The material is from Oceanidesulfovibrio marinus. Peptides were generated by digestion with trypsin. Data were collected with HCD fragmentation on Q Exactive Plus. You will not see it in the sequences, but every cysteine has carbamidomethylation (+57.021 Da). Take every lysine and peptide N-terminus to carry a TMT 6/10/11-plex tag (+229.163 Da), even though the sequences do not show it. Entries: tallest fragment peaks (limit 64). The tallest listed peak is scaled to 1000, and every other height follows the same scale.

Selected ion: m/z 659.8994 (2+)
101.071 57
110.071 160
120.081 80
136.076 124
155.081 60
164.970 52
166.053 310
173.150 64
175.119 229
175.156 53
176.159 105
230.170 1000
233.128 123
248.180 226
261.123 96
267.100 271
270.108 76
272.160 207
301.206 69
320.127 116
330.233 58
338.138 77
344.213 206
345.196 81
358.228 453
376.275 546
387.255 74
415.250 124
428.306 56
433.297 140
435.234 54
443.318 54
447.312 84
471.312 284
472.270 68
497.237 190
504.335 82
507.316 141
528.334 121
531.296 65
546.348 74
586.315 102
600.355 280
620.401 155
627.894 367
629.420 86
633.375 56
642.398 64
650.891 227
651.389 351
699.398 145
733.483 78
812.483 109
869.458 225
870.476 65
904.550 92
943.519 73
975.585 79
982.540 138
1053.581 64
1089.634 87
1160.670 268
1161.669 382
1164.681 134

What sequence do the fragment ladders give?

The uncharged mass of the precursor at m/z 659.8994 (2+) is 1317.784 Da.

y series | from C-terminus | start H2O + H+ (19.018):
y1 376.275: +357.257 = K(+229.16)
y2 507.316: +131.041 = M
y3 620.401: +113.085 = L/I
y4 733.483: +113.082 = L/I
y6 904.550: +171.067 = tentatively G + N, order unknown
y7 975.585: +71.035 = A
Step from the last y ion to MH+: 343.21 = N with the terminal +229.16

b ladder from the N-terminus, baseline proton = 1.007:
b1 344.213: +343.206 = N with the terminal +229.16
b2 415.250: +71.037 = A
b3 472.270: +57.020 = G
b4 586.315: +114.045 = N
b5 699.398: +113.083 = L/I
b6 812.483: +113.085 = L/I
b7 943.519: +131.036 = M
Step from the final b ion to the whole peptide (MH+ - H2O): 357.26 = K(+229.16)

NAGNILMK, calculated mass 1317.784 Da, is the peptide that was matched. Telling L from I takes more than these masses.

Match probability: 0.99
Fragment ions: 376.28: y1 +K, 507.32: y2 +M, 620.40: y3 +L, 733.48: y4 +I, 904.55: y6 +GN, 975.59: y7 +A, 344.21: b1 +N, 415.25: b2 +A, 472.27: b3 +G, 586.32: b4 +N, 699.40: b5 +I, 812.48: b6 +L, 943.52: b7 +M, 387.26: a2, 650.89: parent-H2O++, 651.39: parent-NH3++, 230.17: whole tag